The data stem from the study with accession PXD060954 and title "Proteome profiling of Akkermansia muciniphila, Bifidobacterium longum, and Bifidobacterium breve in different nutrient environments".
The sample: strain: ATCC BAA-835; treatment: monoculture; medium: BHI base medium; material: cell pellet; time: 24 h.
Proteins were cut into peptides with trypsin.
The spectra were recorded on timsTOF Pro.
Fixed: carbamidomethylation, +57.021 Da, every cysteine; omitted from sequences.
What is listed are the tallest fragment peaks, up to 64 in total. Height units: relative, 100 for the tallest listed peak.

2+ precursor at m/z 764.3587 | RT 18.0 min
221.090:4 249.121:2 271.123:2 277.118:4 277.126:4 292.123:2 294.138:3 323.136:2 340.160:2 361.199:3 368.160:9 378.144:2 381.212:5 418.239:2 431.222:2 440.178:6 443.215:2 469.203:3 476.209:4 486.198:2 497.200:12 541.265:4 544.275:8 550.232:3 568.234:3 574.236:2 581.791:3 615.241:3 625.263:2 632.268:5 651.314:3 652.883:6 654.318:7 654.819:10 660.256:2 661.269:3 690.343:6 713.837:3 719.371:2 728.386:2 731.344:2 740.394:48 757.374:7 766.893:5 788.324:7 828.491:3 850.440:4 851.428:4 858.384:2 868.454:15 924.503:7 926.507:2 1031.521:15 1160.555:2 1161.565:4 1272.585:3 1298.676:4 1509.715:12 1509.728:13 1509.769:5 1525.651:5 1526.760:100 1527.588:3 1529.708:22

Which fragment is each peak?
221.090 (b2), 340.160 (a3), 368.160 (b3), 381.212 (y3), 440.178 (int YFE), 497.200 (b4), 544.275 (y4), 568.234 (int FEYQ), 632.268 (a5), 654.318 (y10++), 654.819 (y10++ M+1), 660.256 (b5), 740.394 (y6), 788.324 (b6), 851.428 (y7-NH3), 868.454 (y7), 1031.521 (y8), 1160.555 (y9)

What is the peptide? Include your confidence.
GYFEYQPVYAYK
Estimated confidence: high, 99%
Next best: -